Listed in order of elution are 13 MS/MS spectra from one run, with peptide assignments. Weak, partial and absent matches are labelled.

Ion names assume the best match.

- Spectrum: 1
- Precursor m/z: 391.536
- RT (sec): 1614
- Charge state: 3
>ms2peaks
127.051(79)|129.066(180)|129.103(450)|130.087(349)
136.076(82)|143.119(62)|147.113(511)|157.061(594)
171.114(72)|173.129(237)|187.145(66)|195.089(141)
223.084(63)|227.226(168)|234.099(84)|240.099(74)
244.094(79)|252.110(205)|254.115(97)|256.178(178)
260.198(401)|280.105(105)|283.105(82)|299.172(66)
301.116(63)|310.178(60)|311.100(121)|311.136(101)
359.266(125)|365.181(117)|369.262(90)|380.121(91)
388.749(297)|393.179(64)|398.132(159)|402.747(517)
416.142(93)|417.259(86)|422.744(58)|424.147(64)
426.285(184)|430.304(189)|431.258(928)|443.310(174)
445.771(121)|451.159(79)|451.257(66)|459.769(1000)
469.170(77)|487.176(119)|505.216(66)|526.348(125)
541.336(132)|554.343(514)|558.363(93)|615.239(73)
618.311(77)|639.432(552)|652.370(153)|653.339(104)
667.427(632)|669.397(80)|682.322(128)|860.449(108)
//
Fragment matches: 147.113 (y1); 260.198 (y2); 359.266 (y3); 430.304 (y4); 558.363 (y5); 416.142 (b5); 487.176 (b6); 615.239 (b7); 129.103 (y1-H2O); 130.087 (y1-NH3); 541.336 (y5-NH3); 669.397 (y6-NH3); 311.100 (b4-H2O); 398.132 (b5-H2O); 469.170 (b6-H2O); 244.094 (internal S[Dehydrated]SS); 299.172 (internal QAV)
Ranking:
1. GDS[Dehydrated]SSAQQAVLK, 0.30
2. GDSS[Dehydrated]SAQQAVLK, 0.30
3. GD[Dehydrated]SSSAQQAVLK, 0.25

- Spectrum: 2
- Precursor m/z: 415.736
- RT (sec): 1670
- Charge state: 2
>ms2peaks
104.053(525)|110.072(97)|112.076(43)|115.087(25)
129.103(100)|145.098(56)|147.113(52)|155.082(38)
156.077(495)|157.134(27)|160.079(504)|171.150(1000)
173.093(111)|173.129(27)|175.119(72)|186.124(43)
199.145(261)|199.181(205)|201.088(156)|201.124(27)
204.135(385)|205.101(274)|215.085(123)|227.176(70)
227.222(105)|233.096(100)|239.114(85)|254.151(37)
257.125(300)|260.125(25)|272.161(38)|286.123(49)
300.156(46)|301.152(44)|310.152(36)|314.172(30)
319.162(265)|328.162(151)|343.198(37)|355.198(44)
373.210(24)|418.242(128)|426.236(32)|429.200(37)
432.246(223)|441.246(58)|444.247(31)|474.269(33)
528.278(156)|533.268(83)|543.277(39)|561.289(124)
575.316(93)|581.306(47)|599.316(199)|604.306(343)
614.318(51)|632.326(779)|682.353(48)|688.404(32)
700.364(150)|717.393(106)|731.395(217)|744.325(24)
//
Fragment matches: 147.113 (y1); 204.135 (y2); 319.162 (y3); 432.246 (y4); 561.289 (y5); 632.326 (y6); 731.395 (y7); 199.145 (b2); 129.103 (y1-H2O); 186.124 (y2-H2O); 301.152 (y3-H2O); 543.277 (y5-H2O); 614.318 (y6-H2O); 171.150 (a2); 300.156 (internal VAE); 314.172 (internal AEL); 429.200 (internal AELN[Deamidated])
Ranking:
1. VVAELN[Deamidated]GK, 0.99

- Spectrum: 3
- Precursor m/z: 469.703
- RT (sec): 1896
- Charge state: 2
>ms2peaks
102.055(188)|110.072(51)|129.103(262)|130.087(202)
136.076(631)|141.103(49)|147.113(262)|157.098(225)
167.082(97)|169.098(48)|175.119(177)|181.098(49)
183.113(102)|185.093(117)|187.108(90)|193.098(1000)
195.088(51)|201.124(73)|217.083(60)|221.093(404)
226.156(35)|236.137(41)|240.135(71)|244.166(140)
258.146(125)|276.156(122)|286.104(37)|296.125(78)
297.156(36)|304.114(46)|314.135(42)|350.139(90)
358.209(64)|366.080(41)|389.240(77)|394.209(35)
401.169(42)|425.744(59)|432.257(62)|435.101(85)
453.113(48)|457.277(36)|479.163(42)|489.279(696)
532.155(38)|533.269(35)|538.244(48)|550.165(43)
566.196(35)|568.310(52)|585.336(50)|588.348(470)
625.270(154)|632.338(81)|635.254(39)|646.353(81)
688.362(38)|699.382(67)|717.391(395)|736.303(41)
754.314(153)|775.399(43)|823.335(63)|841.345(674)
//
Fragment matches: 147.113 (y1); 276.156 (y2); 389.240 (y3); 625.270 (y5); 754.314 (y6); 841.345 (y7); 185.093 (b2); 314.135 (b3); 401.169 (b4); 550.165 (b5); 129.103 (y1-H2O); 130.087 (y1-NH3); 258.146 (y2-H2O); 736.303 (y6-H2O); 823.335 (y7-H2O); 167.082 (b2-H2O); 296.125 (b3-H2O); 532.155 (b5-H2O); 157.098 (a2); 286.104 (internal SES-H2O); 304.114 (internal SES); 366.080 (internal ESC[+45.9877]); 453.113 (internal SESC[+45.9877]); 479.163 (internal ESC[+45.9877]L); 102.055 (immonium E)
Ranking:
1. PSESC[+45.9877]LEK, 0.90

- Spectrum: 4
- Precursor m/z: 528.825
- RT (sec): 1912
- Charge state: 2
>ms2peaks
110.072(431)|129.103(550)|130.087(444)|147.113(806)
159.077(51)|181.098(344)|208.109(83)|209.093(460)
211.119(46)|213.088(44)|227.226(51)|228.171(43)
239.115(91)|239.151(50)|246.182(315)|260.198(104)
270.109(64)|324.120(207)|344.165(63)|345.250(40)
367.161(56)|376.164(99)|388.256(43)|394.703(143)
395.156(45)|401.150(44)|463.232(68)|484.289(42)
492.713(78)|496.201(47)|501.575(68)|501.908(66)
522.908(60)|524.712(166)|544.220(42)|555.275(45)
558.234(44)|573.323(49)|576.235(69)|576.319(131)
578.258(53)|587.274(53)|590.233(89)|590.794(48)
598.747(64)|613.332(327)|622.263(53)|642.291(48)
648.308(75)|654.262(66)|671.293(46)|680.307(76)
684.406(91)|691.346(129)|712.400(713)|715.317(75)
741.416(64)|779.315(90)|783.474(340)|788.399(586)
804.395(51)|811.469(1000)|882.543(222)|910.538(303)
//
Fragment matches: 147.113 (y1); 246.182 (y2); 345.250 (y3); 484.289 (b4); 613.332 (b5); 712.400 (b6); 811.469 (b7); 910.538 (b8); 129.103 (y1-H2O); 130.087 (y1-NH3); 228.171 (y2-H2O); 239.151 (b2-NH3); 684.406 (a6); 783.474 (a7); 882.543 (a8)
Ranking:
1. VRVEEVVVK, 0.99

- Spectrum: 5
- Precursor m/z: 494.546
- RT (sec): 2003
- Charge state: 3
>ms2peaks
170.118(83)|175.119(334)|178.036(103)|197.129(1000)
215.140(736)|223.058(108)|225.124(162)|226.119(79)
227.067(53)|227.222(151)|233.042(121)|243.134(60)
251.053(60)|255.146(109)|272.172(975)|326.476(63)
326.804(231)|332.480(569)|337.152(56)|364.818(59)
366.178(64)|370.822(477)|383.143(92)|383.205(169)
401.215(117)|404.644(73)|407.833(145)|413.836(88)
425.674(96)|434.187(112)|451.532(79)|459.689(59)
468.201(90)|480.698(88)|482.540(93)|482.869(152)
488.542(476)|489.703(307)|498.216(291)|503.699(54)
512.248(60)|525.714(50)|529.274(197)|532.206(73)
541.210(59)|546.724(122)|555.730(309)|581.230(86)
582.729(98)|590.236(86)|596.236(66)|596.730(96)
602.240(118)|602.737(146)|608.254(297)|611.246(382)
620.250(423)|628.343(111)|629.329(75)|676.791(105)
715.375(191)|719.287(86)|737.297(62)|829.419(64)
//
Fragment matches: 175.119 (y1); 272.172 (y2); 401.215 (y3); 529.274 (y4); 628.343 (y5); 715.375 (y6); 829.419 (y7); 555.730 (y9++); 370.822 (y9+++); 620.250 (y10++); 413.836 (y10+++); 676.791 (y11++); 451.532 (y11+++); 243.134 (b2); 255.146 (y2-NH3); 383.205 (y3-H2O); 512.248 (y4-NH3); 546.724 (y9-H2O++); 611.246 (y10-H2O++); 225.124 (b2-H2O); 215.140 (a2); 488.542 (p-H2O+++)
Ranking:
1. EIEDQNSVQEPR, carrying a calcium ion in place of two protons (+37.947 Da) at an undetermined site, 0.90

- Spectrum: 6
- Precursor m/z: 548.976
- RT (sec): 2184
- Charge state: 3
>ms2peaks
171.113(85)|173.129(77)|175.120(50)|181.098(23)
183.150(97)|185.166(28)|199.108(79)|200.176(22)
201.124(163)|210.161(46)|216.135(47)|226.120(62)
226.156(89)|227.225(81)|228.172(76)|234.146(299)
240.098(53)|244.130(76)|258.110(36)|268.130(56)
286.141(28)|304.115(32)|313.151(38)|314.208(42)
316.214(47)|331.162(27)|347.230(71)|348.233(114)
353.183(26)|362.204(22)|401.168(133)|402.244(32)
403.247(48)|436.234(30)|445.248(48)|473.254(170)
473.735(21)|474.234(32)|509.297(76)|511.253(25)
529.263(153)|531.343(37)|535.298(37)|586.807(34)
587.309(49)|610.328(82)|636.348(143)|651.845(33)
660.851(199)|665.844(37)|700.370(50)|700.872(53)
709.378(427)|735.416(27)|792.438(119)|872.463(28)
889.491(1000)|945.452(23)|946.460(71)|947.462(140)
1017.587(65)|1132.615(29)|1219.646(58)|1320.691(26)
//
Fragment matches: 175.120 (y1); 436.234 (y3); 535.298 (y4); 636.348 (y5); 735.416 (y6); 792.438 (y7); 889.491 (y8); 445.248 (y8++); 1017.587 (y9); 509.297 (y9++); 1132.615 (y10); 1219.646 (y11); 610.328 (y11++); 1320.691 (y12); 660.851 (y12++); 709.378 (y13++); 473.254 (y13+++); 228.172 (b2); 872.463 (y8-NH3); 651.845 (y12-H2O++); 700.370 (y13-H2O++); 210.161 (b2-H2O); 200.176 (a2); 171.113 (internal PT-CO); 173.129 (internal VT-CO); 181.098 (internal PT-H2O); 199.108 (internal PT); 201.124 (internal VT); 216.135 (internal DK-CO); 226.156 (internal KP); 244.130 (internal DK); 268.130 (internal PTS-H2O); 286.141 (internal PTS); 304.115 (internal TSD); 313.151 (internal SDK-H2O); 331.162 (internal SDK); 401.168 (internal PTSD); 529.263 (internal PTSDK); 700.872 (y13-H2O++ 13C)
Ranking:
1. KVPTSDKPGVTVNFR, 0.99

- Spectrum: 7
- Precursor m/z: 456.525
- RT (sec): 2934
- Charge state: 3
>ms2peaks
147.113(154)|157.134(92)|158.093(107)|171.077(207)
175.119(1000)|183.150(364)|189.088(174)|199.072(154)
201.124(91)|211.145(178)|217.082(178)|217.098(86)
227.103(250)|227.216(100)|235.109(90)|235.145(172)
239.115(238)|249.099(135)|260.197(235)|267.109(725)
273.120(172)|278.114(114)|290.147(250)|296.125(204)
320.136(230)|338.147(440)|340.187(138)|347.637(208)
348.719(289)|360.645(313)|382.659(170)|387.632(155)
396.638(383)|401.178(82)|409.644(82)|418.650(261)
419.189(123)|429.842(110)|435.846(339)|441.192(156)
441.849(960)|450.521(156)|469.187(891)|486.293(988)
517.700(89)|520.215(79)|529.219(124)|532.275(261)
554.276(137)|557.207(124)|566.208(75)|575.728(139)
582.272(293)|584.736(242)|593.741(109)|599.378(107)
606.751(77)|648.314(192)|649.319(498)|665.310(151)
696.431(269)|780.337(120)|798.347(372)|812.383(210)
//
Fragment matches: 175.119 (y1); 290.147 (y2); 419.189 (y3); 532.275 (y4); 267.109 (b2); 338.147 (b3); 469.187 (b4); 582.272 (b5); 418.650 (b7++); 158.093 (y1-NH3); 273.120 (y2-NH3); 401.178 (y3-H2O); 441.192 (y7-H2O++); 606.751 (y10-H2O++); 249.099 (b2-H2O); 320.136 (b3-H2O); 665.310 (b6-H2O); 409.644 (b7-H2O++); 239.115 (a2); 554.276 (a5); 450.521 (p-H2O+++)
Ranking:
1. HEAMITDLEDR with a calcium ion in place of two protons (+37.947 Da); the site is not settled, 0.90

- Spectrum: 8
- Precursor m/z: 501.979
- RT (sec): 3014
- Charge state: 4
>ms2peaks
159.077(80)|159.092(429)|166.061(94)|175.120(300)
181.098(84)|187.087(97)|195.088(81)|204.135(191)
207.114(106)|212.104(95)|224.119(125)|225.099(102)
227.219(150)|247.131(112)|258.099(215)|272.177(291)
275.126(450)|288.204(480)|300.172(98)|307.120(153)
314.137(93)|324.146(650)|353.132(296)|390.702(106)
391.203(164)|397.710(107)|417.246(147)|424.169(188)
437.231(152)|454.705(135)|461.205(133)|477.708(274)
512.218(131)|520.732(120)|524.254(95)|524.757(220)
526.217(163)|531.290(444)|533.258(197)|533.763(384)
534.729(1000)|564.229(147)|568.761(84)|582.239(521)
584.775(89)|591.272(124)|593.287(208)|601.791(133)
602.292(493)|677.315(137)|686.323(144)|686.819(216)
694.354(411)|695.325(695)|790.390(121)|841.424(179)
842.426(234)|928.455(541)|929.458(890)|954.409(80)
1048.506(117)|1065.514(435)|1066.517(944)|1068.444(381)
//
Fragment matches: 204.135 (y2); 353.132 (y3); 424.169 (y4); 582.239 (y6); 159.077 (b2); 695.325 (b6); 954.409 (b9); 477.708 (b9++); 1068.444 (b10); 534.729 (b10++); 591.272 (b11++); 564.229 (y6-H2O); 677.315 (b6-H2O); 526.217 (b10-NH3++)
Ranking:
1. TGVHHYSGN[+0.9840]NIELGTAC[+45.9877]GK, 0.65

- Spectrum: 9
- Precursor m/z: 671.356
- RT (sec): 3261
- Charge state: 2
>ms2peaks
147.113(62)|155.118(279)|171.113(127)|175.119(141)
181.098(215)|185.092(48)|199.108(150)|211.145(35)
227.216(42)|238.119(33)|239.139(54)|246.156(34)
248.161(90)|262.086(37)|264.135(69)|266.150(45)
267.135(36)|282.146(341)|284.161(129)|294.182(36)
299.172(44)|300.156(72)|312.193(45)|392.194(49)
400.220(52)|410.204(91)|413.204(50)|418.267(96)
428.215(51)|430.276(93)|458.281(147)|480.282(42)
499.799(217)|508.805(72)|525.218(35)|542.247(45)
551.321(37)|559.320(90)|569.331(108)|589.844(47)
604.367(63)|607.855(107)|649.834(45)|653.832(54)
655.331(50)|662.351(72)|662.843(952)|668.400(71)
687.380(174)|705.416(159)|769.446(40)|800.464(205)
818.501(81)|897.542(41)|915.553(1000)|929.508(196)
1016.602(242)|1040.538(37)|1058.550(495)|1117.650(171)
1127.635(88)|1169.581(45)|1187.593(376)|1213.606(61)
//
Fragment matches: 175.119 (y1); 246.156 (y2); 430.276 (y4); 559.320 (y5); 687.380 (y6); 800.464 (y7); 929.508 (y8); 1058.550 (y9); 1187.593 (y10); 155.118 (b1); 284.161 (b2); 413.204 (b3); 542.247 (b4); 655.331 (b5); 1040.538 (y9-H2O); 1169.581 (y10-H2O); 266.150 (b2-H2O); 267.135 (b2-NH3); 525.218 (b4-NH3); 662.351 (p-H2O++); 662.843 (p-NH3++)
Ranking:
1. [Delta:H(2)C(2)]-KEEELQEALAR, 0.90

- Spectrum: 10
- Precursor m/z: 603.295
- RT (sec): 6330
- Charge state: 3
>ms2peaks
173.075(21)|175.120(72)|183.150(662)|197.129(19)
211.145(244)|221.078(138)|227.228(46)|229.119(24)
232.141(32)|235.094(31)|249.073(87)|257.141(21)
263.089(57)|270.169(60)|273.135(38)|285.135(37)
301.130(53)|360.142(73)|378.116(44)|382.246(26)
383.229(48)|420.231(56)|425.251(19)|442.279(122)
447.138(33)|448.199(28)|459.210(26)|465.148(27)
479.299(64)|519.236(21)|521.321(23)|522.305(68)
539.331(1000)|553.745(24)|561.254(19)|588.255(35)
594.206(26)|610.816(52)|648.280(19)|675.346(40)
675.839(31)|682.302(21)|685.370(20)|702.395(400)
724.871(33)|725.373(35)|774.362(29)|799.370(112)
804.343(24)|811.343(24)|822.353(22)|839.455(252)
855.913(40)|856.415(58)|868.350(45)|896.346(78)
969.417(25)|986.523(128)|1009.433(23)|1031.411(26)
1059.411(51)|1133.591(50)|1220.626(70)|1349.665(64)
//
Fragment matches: 175.120 (y1); 232.141 (y2); 442.279 (y4); 539.331 (y5); 270.169 (y5++); 702.395 (y6); 839.455 (y7); 420.231 (y7++); 986.523 (y8); 1133.591 (y9); 1220.626 (y10); 610.816 (y10++); 1349.665 (y11); 724.871 (y12++); 799.370 (y13++); 855.913 (y14++); 211.145 (b2); 360.142 (b3); 459.210 (b4); 588.255 (b5); 822.353 (b7); 969.417 (b8); 553.745 (b9++); 425.251 (y4-NH3); 522.305 (y5-NH3); 685.370 (y6-NH3); 804.343 (b7-H2O); 183.150 (a2); 221.078 (internal C[+45.9877]V-CO); 229.119 (internal VE); 235.094 (internal LC[+45.9877]-CO); 249.073 (internal C[+45.9877]V); 257.141 (internal FH-CO); 263.089 (internal LC[+45.9877]); 273.135 (internal HY-CO); 285.135 (internal FH); 301.130 (internal HY); 378.116 (internal C[+45.9877]VE); 448.199 (internal FHY); 465.148 (internal C[+45.9877]VES); 519.236 (internal SFFH); 725.373 (y12++ 13C); 856.415 (y14++ 13C)
Ranking:
1. PLC[+45.9877]VESFFHYPPLGR, 0.90

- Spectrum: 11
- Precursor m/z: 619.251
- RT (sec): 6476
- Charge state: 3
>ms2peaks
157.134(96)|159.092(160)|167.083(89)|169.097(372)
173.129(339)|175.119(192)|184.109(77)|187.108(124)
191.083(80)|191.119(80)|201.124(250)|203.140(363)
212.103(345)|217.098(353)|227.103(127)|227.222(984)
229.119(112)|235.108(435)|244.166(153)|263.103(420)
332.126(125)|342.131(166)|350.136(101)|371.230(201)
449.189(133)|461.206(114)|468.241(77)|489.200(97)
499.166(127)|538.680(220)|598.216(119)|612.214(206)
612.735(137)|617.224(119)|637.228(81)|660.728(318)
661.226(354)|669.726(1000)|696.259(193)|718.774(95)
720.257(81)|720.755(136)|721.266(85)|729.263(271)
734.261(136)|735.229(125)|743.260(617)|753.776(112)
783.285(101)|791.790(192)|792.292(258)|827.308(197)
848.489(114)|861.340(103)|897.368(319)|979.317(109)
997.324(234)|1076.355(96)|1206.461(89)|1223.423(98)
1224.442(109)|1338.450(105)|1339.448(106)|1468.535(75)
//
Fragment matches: 203.140 (y2); 371.230 (y4); 263.103 (b2); 350.136 (b3); 997.324 (b9); 1223.423 (b11); 1338.450 (b12); 1206.461 (y11-H2O); 332.126 (b3-H2O); 979.317 (b9-H2O); 235.108 (a2); 1339.448 (b12 13C)
Ranking:
1. FDSAPNPDDPEDFPALA plus a calcium ion in place of two protons (+37.947 Da), site not determined, 0.40

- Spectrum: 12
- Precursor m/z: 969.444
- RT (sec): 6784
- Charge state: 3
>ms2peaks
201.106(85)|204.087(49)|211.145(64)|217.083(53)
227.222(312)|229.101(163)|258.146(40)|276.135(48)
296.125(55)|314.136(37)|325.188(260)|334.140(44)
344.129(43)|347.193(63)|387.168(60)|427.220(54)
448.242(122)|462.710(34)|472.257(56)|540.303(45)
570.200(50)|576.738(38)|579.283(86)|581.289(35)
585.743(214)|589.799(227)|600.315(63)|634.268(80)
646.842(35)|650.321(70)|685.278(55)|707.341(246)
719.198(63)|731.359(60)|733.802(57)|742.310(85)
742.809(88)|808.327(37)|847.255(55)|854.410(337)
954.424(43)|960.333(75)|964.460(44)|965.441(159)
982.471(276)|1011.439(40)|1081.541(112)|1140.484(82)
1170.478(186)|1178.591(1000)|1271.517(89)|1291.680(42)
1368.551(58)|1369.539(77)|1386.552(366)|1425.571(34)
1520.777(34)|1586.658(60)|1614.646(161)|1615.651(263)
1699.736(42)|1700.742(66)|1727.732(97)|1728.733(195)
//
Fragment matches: 347.193 (y3); 448.242 (y4); 579.283 (y5); 650.321 (y6); 707.341 (y7); 854.410 (y8); 982.471 (y9); 1081.541 (y10); 1178.591 (y11); 589.799 (y11++); 1291.680 (y12); 217.083 (b2); 314.136 (b3); 427.220 (b4); 540.303 (b5); 954.424 (b8); 1011.439 (b9); 1140.484 (b10); 1271.517 (b11); 1386.552 (b12); 742.310 (b13++); 1614.646 (b14); 1727.732 (b15); 258.146 (y2-H2O); 964.460 (y9-H2O); 965.441 (y9-NH3); 581.289 (y11-NH3++); 296.125 (b3-H2O); 1368.551 (b12-H2O); 1586.658 (a14); 1699.736 (a15); 201.106 (internal PM-CO); 211.145 (internal PI); 229.101 (internal PM); 276.135 (internal QF); 325.188 (internal PVQ); 344.129 (internal MDP); 472.257 (internal PVQF); 600.315 (internal PVQFGA); 742.809 (b13++ 13C); 1615.651 (b14 13C); 1700.742 (a15 13C); 1728.733 (b15 13C)
Ranking:
1. DTPILQC[+45.9877]HGEMDPMIPVQFGAMTAEK isolated at M+1, 0.90

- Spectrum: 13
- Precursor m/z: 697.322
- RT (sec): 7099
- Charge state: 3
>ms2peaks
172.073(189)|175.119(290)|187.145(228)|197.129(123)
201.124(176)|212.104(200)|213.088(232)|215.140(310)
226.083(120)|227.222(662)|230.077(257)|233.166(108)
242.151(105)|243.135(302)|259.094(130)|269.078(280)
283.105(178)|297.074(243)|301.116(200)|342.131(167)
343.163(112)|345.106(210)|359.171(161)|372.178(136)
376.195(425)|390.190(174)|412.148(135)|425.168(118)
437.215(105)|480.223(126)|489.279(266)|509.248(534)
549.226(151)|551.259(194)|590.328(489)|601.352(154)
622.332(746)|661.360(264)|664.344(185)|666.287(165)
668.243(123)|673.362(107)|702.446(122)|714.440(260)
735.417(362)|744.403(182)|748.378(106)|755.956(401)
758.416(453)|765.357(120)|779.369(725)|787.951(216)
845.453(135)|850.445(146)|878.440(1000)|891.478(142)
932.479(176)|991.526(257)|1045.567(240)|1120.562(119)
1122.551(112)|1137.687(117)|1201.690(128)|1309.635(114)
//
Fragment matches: 175.119 (y1); 509.248 (y4); 622.332 (y5); 735.417 (y6); 297.074 (b2); 668.243 (b5); 269.078 (a2)
Ranking:
1. C[+45.9877]FIEEIPDETMIIGNYR isolated at M+1, 0.90

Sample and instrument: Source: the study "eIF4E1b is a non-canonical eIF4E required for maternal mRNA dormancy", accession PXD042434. This sample is of Danio rerio origin. For digestion, trypsin was used. The data were collected using HCD fragmentation.